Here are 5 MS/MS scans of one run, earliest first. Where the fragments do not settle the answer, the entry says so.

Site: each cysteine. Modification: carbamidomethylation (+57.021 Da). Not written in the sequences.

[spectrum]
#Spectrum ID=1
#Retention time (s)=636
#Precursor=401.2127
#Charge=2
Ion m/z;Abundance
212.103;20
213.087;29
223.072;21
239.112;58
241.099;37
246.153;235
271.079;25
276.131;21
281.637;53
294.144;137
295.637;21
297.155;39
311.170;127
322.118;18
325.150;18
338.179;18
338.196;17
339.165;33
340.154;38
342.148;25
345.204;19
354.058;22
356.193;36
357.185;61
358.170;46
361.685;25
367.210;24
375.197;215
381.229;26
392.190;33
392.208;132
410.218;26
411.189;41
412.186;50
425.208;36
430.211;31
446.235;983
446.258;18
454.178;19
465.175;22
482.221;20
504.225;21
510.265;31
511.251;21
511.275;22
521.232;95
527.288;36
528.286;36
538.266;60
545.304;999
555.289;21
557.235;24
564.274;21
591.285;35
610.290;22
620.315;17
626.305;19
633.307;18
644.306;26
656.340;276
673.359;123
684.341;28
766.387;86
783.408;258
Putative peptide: QQVAEAR
Confidence: 0.95
Theoretical neutral mass: 800.4141 Da
Backbone bonds with an ion: 5 of 6
Marked peaks: 239.11 -> b2-H2O+ | 246.15 -> y2+ | 338.18 -> b3-H2O+ | 339.17 -> b3-NH3+ | 356.19 -> b3+ | 357.19 -> y3-H2O+ | 358.17 -> y3-NH3+ | 375.20 -> y3+ | 392.21 -> precursor-H2O++ | 446.24 -> y4+ | 527.29 -> y5-H2O+ | 538.27 -> b5-H2O+ | 545.30 -> y5+ | 656.34 -> y6-NH3+ | 673.36 -> y6+

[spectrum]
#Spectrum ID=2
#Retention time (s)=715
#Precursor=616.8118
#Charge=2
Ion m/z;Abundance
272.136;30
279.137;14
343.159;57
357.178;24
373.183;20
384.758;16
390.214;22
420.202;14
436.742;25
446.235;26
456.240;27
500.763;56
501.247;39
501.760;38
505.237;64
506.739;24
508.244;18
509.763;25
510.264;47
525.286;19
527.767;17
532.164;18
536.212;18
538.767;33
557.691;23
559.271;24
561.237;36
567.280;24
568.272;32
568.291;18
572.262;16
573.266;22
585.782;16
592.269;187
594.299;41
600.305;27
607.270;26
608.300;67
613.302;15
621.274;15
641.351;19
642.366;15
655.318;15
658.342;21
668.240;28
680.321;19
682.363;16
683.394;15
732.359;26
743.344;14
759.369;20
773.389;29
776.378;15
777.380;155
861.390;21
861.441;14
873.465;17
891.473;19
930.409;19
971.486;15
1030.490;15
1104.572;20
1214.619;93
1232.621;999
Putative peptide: no peptide assigned

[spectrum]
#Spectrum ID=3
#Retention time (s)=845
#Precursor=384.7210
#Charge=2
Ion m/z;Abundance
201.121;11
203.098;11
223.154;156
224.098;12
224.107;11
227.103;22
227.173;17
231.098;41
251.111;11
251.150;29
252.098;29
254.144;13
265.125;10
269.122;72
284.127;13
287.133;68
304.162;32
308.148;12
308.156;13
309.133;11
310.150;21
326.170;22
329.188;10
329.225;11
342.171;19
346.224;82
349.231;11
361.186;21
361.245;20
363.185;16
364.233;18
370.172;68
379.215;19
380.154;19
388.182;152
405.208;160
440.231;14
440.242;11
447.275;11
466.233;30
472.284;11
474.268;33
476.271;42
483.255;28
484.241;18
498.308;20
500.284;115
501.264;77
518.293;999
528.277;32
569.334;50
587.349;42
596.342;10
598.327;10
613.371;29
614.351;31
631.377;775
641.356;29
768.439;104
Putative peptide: unassigned

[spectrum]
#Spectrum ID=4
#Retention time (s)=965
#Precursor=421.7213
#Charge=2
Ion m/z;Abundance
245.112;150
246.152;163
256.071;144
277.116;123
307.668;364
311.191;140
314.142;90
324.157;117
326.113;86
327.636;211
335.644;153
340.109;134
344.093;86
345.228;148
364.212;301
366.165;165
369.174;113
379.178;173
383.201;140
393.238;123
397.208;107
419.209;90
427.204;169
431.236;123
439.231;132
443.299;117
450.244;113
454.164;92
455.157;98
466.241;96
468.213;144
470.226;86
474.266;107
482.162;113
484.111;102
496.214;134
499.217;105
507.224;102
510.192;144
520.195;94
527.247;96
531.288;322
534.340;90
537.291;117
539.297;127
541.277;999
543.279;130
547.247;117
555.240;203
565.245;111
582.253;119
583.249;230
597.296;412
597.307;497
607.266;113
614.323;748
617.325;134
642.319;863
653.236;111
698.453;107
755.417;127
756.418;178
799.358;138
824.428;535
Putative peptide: no reliable match

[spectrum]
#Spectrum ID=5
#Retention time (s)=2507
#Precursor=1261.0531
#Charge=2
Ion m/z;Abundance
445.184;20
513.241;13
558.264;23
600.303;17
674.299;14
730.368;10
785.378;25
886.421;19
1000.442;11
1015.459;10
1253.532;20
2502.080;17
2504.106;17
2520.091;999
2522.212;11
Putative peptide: no reliable match

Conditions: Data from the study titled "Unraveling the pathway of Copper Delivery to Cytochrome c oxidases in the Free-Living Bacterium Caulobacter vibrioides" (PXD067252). Origin (species): Caulobacter vibrioides NA1000. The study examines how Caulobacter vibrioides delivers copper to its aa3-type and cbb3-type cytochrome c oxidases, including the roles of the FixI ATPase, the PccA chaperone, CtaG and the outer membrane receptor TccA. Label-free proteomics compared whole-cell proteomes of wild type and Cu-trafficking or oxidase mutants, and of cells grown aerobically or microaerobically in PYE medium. Sample details: strain: NA1000; material: whole cells. Proteolysis was carried out with trypsin. These spectra were measured on timsTOF Pro.